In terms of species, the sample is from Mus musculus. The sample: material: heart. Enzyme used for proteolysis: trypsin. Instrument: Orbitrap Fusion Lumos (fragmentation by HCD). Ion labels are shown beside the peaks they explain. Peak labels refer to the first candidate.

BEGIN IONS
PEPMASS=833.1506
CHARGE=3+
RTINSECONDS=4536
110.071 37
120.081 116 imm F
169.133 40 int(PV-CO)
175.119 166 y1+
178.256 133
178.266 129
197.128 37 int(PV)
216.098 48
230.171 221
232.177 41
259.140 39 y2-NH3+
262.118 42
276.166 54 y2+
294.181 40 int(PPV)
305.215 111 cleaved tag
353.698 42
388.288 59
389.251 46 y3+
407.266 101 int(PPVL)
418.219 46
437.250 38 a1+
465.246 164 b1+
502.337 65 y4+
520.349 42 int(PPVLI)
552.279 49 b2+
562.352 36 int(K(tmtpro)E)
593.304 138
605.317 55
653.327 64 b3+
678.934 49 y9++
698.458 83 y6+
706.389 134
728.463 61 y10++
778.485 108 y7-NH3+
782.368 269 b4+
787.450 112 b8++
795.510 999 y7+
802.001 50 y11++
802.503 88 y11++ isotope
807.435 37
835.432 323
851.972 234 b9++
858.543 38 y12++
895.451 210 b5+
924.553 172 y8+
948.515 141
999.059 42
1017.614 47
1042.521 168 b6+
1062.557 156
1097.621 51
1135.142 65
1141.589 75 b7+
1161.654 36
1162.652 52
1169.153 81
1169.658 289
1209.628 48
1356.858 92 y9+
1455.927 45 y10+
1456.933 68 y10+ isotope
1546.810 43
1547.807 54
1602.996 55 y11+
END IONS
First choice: (tmtpro)-C(cam)STELFVK(tmtpro)EPPVLITR (confidence 99%)
Chemical formula: C101[13C]14H191N23[15N]4O31S
Calculated mass: 2496.4271 Da
Precursor error: +1.1 ppm
Matched intensity: 62%
Cleavages seen: 14 of 15
Order not fixed by the main ion series: P11-V12